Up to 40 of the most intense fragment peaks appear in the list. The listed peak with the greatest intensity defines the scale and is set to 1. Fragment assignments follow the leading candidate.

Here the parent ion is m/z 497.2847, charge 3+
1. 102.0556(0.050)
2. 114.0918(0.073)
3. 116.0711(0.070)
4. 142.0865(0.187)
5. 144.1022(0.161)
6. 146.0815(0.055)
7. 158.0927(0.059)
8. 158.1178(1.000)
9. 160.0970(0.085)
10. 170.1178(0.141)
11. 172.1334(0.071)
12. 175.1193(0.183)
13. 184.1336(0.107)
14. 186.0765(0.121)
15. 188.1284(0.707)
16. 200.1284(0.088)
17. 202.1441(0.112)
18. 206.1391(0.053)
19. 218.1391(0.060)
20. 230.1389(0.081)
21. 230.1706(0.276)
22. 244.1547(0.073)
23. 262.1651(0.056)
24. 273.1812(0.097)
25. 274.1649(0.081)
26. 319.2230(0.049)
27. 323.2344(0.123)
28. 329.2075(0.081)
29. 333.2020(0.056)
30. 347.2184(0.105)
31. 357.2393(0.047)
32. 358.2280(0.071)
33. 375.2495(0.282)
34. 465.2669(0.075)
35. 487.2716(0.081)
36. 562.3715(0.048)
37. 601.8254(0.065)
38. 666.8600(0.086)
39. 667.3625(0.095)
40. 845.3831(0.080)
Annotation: 175.12 y1; 323.23 y3²⁺; 358.23 b1; 487.27 b2; 845.38 b5; 601.83 b6²⁺; 158.09 y1-NH3; 102.06 immonium E; 230.17 intact tag
Leading candidate: [TMT6plex]-QEENDK[TMT6plex]LR (prob. 90%)
Intensity explained: 18%; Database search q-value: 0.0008; Protein match: Spectrin alpha chain, non-erythrocytic 1 (Sptan1, P16546); Protein's organism: Mus musculus; Measured neutral mass: 1488.832 Da

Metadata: In terms of species, the sample is from Mus musculus. Conditions of this sample: strain: C57BL/6 background; material: tibialis anterior muscle; health: mixed: healthy and Duchenne muscular dystrophy models; time: 16 weeks of age; multiplexed genotypes: wild type, mdx, mdx52 (3 mice each); fraction: IEF fraction 61. The peptides come from proteins digested with trypsin. Instrument and fragmentation method: Q Exactive, HCD.